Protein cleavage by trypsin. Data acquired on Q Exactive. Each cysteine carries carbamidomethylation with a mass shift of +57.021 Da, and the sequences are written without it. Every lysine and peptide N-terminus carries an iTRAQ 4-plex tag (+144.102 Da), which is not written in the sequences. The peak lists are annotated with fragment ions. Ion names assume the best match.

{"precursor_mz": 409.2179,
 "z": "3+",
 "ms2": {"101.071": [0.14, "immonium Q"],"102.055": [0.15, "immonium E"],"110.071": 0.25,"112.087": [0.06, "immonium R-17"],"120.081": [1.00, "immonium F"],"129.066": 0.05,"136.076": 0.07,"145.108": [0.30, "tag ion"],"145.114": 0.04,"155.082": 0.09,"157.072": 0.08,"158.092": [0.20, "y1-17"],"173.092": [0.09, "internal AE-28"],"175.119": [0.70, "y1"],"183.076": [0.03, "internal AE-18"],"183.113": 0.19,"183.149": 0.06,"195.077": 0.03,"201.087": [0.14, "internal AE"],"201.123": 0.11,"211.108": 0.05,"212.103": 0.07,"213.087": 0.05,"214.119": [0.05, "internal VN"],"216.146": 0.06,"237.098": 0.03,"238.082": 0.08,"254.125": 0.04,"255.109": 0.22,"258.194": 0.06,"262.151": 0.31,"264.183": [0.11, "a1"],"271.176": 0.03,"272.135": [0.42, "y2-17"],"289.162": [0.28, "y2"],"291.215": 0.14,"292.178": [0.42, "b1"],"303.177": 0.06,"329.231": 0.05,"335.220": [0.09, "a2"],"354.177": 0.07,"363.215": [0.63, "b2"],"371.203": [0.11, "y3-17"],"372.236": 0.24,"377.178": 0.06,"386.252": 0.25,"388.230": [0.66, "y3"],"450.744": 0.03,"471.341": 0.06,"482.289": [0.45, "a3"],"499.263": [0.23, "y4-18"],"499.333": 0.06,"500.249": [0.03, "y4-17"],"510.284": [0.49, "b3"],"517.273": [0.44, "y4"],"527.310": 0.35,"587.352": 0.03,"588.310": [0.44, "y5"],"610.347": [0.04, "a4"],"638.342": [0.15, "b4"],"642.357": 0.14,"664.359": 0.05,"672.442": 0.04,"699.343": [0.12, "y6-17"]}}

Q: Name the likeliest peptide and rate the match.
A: FAFQAEVNR
Confidence: near certain, 99%

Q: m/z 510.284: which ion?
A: For m/z 510.284, the assignment is b3: the first 3 residues (FAF), charge 1+.

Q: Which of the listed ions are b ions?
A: b1, b2, b3 and b4.

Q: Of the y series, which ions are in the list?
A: y1, y2, y3, y4 and y5.

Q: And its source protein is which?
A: Endoplasmin (Hsp90b1, P08113), residues 76 to 84.